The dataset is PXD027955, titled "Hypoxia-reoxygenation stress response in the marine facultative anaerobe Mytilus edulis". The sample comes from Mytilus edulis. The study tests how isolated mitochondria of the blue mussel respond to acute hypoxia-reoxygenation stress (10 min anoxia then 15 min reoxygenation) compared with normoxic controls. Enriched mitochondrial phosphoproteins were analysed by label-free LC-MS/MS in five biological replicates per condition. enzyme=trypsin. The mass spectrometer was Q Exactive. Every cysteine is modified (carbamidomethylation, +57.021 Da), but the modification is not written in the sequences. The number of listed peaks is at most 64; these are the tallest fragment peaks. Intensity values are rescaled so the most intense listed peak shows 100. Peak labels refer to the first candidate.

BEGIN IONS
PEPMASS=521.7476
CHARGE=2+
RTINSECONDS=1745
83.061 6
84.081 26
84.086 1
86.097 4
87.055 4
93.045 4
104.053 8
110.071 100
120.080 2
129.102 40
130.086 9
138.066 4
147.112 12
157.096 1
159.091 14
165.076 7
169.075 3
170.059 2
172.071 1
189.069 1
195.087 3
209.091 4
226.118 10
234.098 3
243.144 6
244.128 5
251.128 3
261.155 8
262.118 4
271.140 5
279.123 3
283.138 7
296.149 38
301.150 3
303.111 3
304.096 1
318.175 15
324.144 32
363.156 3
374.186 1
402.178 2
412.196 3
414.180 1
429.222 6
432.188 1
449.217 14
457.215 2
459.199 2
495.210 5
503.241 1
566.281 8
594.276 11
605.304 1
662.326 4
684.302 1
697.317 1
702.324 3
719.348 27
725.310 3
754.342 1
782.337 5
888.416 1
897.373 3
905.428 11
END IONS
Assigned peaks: 147.112 = y(1) +K, 261.155 = y(2) +N, 318.175 = y(3) +G, 449.217 = y(4) +M, 605.304 = y(6) +GV, 662.326 = y(7) +G, 719.348 = y(8) +G, 905.428 = y(9) +W, 324.144 = b(2) +HW, 495.210 = b(5) +GGG, 594.276 = b(6) +V, 725.310 = b(7) +M, 782.337 = b(8) +G, 129.102 = y(1)-H2O, 130.086 = y(1)-NH3, 243.144 = y(2)-H2O, 244.128 = y(2)-NH3, 301.150 = y(3)-NH3, 432.188 = y(4)-NH3, 702.324 = y(8)-NH3, 296.149 = a(2), 566.281 = a(6), 697.317 = a(7), 754.342 = a(8), 157.096 = int GV, 172.071 = int GN, 189.069 = int MG, 271.140 = int GGGV, 303.111 = int MGN, 402.178 = int VMGN, 84.081 = imm K-NH3, 87.055 = imm N, 104.053 = imm M, 110.071 = imm H, 159.091 = imm W
Sequence: HWGGGVMGNK, 0.99
Theoretical neutral mass: 1041.4814 Da
Mass error: -0.8 ppm
Bond coverage: 9 of 9
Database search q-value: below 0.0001
Source protein: 60S ribosomal protein L7a (MEDL_62980, A0A8S3V1V0)
Location: 236-245
Organism: Mytilus edulis
Measured neutral mass: 1041.481 Da
Stretches of unproven order: none